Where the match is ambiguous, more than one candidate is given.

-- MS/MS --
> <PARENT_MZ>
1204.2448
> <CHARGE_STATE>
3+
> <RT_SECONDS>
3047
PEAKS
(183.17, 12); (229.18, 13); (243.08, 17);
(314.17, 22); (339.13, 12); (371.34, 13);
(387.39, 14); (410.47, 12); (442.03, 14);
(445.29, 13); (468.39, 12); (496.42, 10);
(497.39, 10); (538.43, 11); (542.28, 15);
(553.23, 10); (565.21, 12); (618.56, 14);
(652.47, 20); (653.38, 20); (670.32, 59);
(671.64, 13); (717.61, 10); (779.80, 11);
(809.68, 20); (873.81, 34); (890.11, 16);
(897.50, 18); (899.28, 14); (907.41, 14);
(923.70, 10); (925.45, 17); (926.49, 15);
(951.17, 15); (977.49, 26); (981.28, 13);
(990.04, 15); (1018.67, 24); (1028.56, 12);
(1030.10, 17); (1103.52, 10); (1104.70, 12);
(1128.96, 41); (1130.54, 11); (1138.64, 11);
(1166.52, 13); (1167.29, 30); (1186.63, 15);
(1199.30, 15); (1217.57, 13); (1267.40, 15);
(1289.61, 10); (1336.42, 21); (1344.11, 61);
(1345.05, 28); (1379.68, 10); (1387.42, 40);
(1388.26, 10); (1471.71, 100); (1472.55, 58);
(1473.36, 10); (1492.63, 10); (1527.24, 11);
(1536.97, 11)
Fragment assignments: y10 = 977.49, y17²⁺ = 809.68, y19²⁺ +GA = 873.81, y25²⁺ = 1166.52, y29²⁺ = 1344.11, y30²⁺ +S = 1387.42, y32³⁺ +PA = 981.28, y36³⁺ = 1104.70, b2 +N(+0.98)L = 229.18, b6 = 542.28, b7 +Q = 670.32, b10 +PAS = 925.45, b4-H2O = 339.13, b10-H2O = 907.41, a16 = 1379.68
Interpretation: N(+0.98)LAGGQQPASPGTVGAMNNVGAGQGVGNKPGSDQTSSAK (prob. 85%); or none of these (prob. 15%)
Mass error: +1.3 ppm; Intensity explained: 30%; Bond coverage: 10 of 38; Protein match: Exopolysaccharide production protein YjbE (BK022_15175, A0A1S1P7Y3); Species: Methylorubrum extorquens

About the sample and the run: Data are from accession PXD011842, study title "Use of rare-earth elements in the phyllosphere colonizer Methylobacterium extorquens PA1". The sample was sourced from Methylorubrum extorquens PA1. Recorded for this sample: strain: PA1; material: bacterial cells; setting: in planta (Arabidopsis thaliana phyllosphere). The digesting enzyme was trypsin. Peptides were fragmented with HCD and the spectra were recorded on Orbitrap Fusion. Fragment tolerance: 0.5 m/z.